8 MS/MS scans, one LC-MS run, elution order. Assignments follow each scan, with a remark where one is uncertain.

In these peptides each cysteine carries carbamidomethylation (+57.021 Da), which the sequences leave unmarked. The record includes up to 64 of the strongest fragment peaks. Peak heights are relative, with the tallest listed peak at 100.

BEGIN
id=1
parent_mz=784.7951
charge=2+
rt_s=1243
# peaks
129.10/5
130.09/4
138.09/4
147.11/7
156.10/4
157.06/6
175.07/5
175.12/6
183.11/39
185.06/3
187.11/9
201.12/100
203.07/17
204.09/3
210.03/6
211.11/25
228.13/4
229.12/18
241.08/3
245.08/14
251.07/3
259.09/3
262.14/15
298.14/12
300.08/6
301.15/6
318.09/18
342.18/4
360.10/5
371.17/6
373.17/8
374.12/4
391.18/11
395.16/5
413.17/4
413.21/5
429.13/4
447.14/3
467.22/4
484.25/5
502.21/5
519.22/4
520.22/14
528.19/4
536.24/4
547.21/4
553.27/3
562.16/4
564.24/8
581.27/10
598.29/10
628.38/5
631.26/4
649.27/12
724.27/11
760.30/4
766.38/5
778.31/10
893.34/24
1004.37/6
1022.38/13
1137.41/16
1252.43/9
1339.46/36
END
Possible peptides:
1. EVSDDEDEEEEDK as its M+1 isotope, secure
PTMs: none
From protein: Histidine kinase/HSP90-like ATPase domain-containing protein (PLOB_00038999, A0ABN8P878)
Location: 228-240
Peak annotations: {"y1-H2O": 129.10, "y1-NH3": 130.09, "y1": 147.11, "internal-SD-CO": 175.07, "internal-SD-H2O": 185.06, "internal-VS": 187.11, "a2": 201.12, "internal-SD": 203.07, "b2-H2O": 211.11, "b2": 229.12, "internal-EE-H2O": 241.08, "internal-DE": 245.08, "internal-EE": 259.09, "y2": 262.14, "b3-H2O": 298.14, "internal-SDD-H2O": 300.08, "internal-SDD": 318.09, "internal-DDE": 360.10, "y3-H2O": 373.17, "internal-EDE": 374.12, "y3": 391.18, "b4-H2O": 413.17, "internal-SDDE": 447.14, "y4-H2O": 502.21, "y4": 520.22, "b5-H2O": 528.19, "y5-H2O": 631.26, "y5": 649.27, "y6-H2O": 760.30, "y6": 778.31, "y7": 893.34, "y8-H2O": 1004.37, "y8": 1022.38, "y9": 1137.41, "y10": 1252.43, "y11": 1339.46}

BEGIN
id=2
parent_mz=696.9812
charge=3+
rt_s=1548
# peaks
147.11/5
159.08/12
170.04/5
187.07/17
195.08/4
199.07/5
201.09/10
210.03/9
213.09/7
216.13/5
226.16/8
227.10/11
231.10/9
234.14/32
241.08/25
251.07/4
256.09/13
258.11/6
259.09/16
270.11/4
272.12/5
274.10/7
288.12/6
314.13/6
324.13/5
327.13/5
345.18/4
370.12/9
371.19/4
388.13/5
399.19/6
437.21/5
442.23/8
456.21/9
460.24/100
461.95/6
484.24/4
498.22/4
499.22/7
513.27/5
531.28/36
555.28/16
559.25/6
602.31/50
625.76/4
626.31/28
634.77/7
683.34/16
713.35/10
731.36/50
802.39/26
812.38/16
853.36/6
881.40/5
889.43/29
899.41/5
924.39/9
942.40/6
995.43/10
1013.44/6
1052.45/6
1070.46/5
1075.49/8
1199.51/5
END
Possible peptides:
1. EEEPKEEAAGESAEAAPESK as its M+1 isotope, secure
PTMs: none
From protein: Failed axon connections protein (PLOB_00025530, A0ABN8NQE3)
Location: 382-401
Peak annotations: {"y1": 147.11, "internal-SA": 159.08, "internal-GE": 187.07, "internal-EA": 201.09, "y2-H2O": 216.13, "internal-PK": 226.16, "internal-EP": 227.10, "a2": 231.10, "y2": 234.14, "b2-H2O": 241.08, "internal-GES-H2O": 256.09, "internal-AGE": 258.11, "b2": 259.09, "internal-ESA-H2O": 270.11, "internal-EAA": 272.12, "internal-GES": 274.10, "internal-ESA": 288.12, "internal-PES": 314.13, "y3-H2O": 345.18, "b3-H2O": 370.12, "b3": 388.13, "y4-H2O": 442.23, "y4": 460.24, "internal-EEPK": 484.24, "b9-H2O^2": 498.22, "y5-H2O": 513.27, "y5": 531.28, "internal-PKEEA": 555.28, "y6": 602.31, "internal-PKEEAA": 626.31, "b12-H2O^2": 634.77, "y7-H2O": 713.35, "y7": 731.36, "y8": 802.39, "b7-H2O": 853.36, "y9": 889.43, "b8-H2O": 924.39, "b8": 942.40, "b9-H2O": 995.43, "b9": 1013.44, "b10-H2O": 1052.45, "b10": 1070.46, "y11": 1075.49, "b11": 1199.51}

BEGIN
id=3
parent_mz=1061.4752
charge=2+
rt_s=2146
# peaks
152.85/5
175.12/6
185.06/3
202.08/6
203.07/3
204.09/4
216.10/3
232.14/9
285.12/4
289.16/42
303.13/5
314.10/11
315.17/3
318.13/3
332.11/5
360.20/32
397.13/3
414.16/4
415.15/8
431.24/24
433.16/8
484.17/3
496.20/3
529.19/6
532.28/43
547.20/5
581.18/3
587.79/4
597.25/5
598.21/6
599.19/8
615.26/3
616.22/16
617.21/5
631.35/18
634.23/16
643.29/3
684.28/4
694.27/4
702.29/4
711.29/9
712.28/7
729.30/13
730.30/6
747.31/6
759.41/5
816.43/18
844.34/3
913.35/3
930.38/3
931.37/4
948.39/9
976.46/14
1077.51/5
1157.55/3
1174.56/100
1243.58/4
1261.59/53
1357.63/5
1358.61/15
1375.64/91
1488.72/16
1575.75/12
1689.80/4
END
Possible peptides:
1. DSETNSINSPTCGQVTAAGGR, secure
PTMs: only the fixed ones
From protein: Peptidase S1 domain-containing protein (PLOB_00016571, A0ABN8MUU0)
Location: 43-63
Peak annotations: {"y1": 175.12, "b2-H2O": 185.06, "internal-NS": 202.08, "b2": 203.07, "internal-TN": 216.10, "y2": 232.14, "internal-TNS-H2O": 285.12, "y3": 289.16, "internal-TNS": 303.13, "b3-H2O": 314.10, "internal-NSI": 315.17, "internal-SET": 318.13, "b3": 332.11, "y4": 360.20, "b4-H2O": 415.15, "y5": 431.24, "b4": 433.16, "b5-H2O": 529.19, "y6": 532.28, "b5": 547.20, "y12^2": 587.79, "b6-H2O": 616.22, "b6-NH3": 617.21, "y7": 631.35, "b6": 634.23, "internal-PTCGQV": 643.29, "b7-H2O": 729.30, "b7-NH3": 730.30, "b7": 747.31, "y8": 759.41, "y9": 816.43, "b8-NH3": 844.34, "b9-H2O": 930.38, "b9-NH3": 931.37, "b9": 948.39, "y10": 976.46, "y11": 1077.51, "y12": 1174.56, "y13-H2O": 1243.58, "y13": 1261.59, "y14-H2O": 1357.63, "y14-NH3": 1358.61, "y14": 1375.64, "y15": 1488.72, "y16": 1575.75, "y17": 1689.80}

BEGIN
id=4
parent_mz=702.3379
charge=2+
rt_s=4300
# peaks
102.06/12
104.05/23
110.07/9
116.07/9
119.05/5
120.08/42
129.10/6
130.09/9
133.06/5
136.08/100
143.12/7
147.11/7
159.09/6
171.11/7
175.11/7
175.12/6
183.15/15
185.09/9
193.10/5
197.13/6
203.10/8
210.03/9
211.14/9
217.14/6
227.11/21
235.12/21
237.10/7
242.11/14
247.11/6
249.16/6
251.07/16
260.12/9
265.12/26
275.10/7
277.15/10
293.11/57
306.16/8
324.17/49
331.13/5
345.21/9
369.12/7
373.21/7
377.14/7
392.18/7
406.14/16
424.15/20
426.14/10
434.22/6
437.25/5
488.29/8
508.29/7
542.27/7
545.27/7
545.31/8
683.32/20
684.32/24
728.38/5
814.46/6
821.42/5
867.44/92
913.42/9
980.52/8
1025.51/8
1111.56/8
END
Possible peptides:
1. EYMIPVEFYGR, secure
PTMs: none
From protein: Alpha-1,4 glucan phosphorylase (PLOB_00020549, A0ABN8NJC0)
Location: 198-208
Peak annotations: {"a1": 102.06, "Imm-M": 104.05, "Imm-F": 120.08, "Imm-Y": 136.08, "y1": 175.12, "internal-IP-CO": 183.15, "internal-PV": 197.13, "internal-IP": 211.14, "a2": 265.12, "b2-H2O": 275.10, "b2": 293.11, "b3-H2O": 406.14, "b3": 424.15, "y7^2": 434.22, "y4": 542.27, "y7": 867.44, "y8": 980.52, "y9": 1111.56}

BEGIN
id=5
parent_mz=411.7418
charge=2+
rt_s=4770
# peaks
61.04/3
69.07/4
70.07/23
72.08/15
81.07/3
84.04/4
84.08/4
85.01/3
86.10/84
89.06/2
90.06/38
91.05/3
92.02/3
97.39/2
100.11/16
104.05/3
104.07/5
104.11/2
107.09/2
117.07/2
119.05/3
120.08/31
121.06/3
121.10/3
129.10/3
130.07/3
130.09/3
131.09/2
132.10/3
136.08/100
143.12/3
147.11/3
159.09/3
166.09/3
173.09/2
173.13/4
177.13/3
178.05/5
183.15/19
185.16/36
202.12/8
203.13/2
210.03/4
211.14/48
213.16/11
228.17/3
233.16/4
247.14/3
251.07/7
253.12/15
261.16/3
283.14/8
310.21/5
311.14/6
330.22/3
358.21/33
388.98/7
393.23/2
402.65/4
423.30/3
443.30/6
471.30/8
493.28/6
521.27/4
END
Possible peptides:
1. IVPLFYA, outside chance
Peak annotations: {"Imm-P": 70.07, "Imm-V": 72.08, "Imm-L/I": 86.10, "y1": 90.06, "Imm-F": 120.08, "Imm-Y": 136.08, "internal-PL-CO": 183.15, "a2": 185.16, "internal-PL": 211.14, "b2": 213.16, "internal-LF-CO": 233.16, "y2": 253.12, "internal-LF": 261.16, "internal-FY-CO": 283.14, "b3": 310.21, "internal-FY": 311.14, "internal-PLF": 358.21, "b4": 423.30, "internal-PLFY": 521.27}

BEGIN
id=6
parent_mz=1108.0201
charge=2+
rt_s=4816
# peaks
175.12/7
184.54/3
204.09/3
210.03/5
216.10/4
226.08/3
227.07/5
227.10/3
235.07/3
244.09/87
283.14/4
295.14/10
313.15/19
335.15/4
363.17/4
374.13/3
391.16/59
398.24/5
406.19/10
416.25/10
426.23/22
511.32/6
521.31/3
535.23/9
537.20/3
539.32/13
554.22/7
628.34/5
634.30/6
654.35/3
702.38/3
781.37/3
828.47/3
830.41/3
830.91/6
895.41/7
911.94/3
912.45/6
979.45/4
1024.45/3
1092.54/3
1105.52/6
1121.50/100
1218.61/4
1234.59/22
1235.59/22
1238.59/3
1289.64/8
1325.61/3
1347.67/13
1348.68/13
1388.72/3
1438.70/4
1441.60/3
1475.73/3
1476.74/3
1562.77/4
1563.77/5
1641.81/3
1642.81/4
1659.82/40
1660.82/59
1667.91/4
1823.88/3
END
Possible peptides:
1. DQFYPSQLLPENFVEACR as its M+2 isotope, secure
PTMs: only the fixed ones
From protein: S-formylglutathione hydrolase (PLOB_00013607, A0ABN8NE96)
Location: 226-243
Peak annotations: {"y1": 175.12, "a2": 216.10, "b2-H2O": 226.08, "b2-NH3": 227.07, "internal-PE": 227.10, "b2": 244.09, "internal-PSQ-H2O": 295.14, "internal-PSQ": 313.15, "y2": 335.15, "a3": 363.17, "b3-NH3": 374.13, "b3": 391.16, "y3": 406.19, "internal-PSQL": 426.23, "y4": 535.23, "b4-NH3": 537.20, "internal-PSQLL": 539.32, "b4": 554.22, "y5": 634.30, "y6": 781.37, "y14^2": 830.41, "y14^2 isotope": 830.91, "y7": 895.41, "y15^2": 911.94, "y15^2 isotope": 912.45, "b8": 979.45, "y8": 1024.45, "b9": 1092.54, "y9": 1121.50, "y10": 1234.59, "y10 isotope": 1235.59, "y11": 1347.67, "y11 isotope": 1348.68, "y12": 1475.73, "y12 isotope": 1476.74, "y13": 1562.77, "y13 isotope": 1563.77, "y14-H2O": 1641.81, "y14-H2O isotope": 1642.81, "y14": 1659.82, "y14 isotope": 1660.82}

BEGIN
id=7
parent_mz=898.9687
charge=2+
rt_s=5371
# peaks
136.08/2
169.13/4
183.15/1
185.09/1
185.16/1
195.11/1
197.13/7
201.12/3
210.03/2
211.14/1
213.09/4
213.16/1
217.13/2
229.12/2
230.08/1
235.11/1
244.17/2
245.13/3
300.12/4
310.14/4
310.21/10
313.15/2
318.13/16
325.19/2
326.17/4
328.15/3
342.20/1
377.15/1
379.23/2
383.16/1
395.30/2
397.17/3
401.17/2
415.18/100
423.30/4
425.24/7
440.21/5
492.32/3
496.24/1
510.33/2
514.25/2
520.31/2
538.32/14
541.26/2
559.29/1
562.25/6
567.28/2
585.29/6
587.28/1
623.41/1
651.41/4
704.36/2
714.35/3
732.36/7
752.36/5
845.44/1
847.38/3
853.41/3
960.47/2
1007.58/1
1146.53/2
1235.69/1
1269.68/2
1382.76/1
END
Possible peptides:
1. DIPVLLPSDTLAFPPDS, secure
PTMs: none
From protein: Glycosyltransferase (PLOB_00009608, A0ABN8QT91)
Location: 74-90
Peak annotations: {"internal-PV-CO": 169.13, "internal-IP-CO": 183.15, "internal-PS": 185.09, "internal-VL-CO": 185.16, "internal-PP": 195.11, "internal-PV": 197.13, "a2": 201.12, "internal-IP": 211.14, "internal-PD": 213.09, "internal-VL": 213.16, "internal-FP-CO": 217.13, "b2": 229.12, "internal-FP": 245.13, "y3-H2O": 300.12, "internal-PPD": 310.14, "internal-IPV": 310.21, "y3": 318.13, "b3": 326.17, "y4-H2O": 397.17, "internal-PSDT": 401.17, "y4": 415.18, "internal-IPVL": 423.30, "b4": 425.24, "a5": 510.33, "internal-PSDTL": 514.25, "b5-H2O": 520.31, "b5": 538.32, "y5": 562.25, "internal-PSDTLA": 585.29, "a6": 623.41, "b6": 651.41, "y11": 1146.53, "b12": 1235.69, "b13": 1382.76}

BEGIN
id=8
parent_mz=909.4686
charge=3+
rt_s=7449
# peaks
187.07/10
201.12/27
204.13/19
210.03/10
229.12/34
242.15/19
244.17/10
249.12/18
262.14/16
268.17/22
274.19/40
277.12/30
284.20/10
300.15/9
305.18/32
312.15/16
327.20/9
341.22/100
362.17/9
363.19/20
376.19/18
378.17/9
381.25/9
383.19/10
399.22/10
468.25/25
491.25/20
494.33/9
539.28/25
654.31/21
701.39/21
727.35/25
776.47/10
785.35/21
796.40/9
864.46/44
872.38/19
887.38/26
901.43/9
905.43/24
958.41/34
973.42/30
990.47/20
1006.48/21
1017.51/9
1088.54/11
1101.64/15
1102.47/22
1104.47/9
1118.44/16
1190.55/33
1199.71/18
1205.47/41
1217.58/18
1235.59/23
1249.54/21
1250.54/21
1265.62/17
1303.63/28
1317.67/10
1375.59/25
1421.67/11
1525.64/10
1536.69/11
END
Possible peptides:
1. GPIIINPAPGIGVFEFETSMYQTDK as its M+2 isotope, probable
PTMs: none
From protein: ZP domain-containing protein (PLOB_00014560, A0ABN8R3V8)
Location: 143-167
Peak annotations: {"y2": 262.14, "b3": 268.17, "internal-GIGV": 327.20, "internal-IIN": 341.22, "y3": 363.19, "internal-VFE": 376.19, "internal-FET": 378.17, "b4": 381.25, "y4": 491.25, "b5": 494.33, "y5": 654.31, "b8": 776.47, "y6": 785.35, "y7": 872.38, "y8": 973.42, "y9": 1102.47, "b13": 1199.71, "y10": 1249.54, "y10 isotope": 1250.54, "y12": 1525.64}

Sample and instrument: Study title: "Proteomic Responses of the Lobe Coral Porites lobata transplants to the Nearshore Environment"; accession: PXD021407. Organism(s): Porites lobata. Recorded for this sample: material: coral fragment; extract: host S9 post-mitochondrial protein fraction, tryptic digest. The proteins underwent trypsin digestion. Recorded with HCD fragmentation (instrument: Q Exactive).